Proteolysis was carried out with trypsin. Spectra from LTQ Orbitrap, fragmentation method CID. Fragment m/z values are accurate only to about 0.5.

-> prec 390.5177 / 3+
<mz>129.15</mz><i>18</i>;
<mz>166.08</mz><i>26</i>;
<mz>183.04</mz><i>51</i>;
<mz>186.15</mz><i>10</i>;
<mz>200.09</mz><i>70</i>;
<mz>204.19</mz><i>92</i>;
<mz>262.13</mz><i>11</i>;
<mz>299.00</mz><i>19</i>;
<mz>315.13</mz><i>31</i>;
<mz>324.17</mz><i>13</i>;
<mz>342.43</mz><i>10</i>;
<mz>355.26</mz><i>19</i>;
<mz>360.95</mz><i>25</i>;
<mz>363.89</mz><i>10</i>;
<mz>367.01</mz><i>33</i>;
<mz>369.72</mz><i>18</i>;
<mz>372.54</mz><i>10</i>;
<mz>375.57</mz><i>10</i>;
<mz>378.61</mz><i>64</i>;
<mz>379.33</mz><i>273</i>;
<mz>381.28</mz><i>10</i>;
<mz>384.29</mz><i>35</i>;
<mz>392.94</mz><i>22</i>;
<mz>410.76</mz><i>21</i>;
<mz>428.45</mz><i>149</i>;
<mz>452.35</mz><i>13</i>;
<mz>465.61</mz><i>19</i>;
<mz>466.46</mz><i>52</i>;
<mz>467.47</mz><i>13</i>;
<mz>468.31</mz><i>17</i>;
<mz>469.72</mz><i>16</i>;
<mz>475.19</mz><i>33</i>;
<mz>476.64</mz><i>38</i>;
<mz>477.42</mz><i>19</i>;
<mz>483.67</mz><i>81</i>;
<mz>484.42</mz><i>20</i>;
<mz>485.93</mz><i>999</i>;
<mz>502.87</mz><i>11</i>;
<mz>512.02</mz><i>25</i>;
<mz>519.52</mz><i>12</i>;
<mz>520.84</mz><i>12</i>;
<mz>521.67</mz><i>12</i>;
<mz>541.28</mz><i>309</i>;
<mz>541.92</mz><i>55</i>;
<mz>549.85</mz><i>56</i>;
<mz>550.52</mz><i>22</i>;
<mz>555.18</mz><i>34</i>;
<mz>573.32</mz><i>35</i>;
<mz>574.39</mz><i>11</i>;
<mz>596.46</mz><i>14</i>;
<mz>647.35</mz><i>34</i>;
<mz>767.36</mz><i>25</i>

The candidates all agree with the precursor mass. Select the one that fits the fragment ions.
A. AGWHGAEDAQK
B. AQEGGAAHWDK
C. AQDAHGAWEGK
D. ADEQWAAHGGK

Choose C, AQDAHGAWEGK.

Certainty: 99%
Explained peaks:
* 204.19 = y2
* 647.35 = y6
* 392.94 = y7^2+
* 428.45 = y8^2+
* 485.93 = y9^2+
* 549.85 = y10^2+
* 200.09 = b2
* 483.67 = b9^2+
* 573.32 = y5-NH3
* 767.36 = y7-NH3
* 183.04 = b2-NH3
* 574.39 = y5-NH3 isotope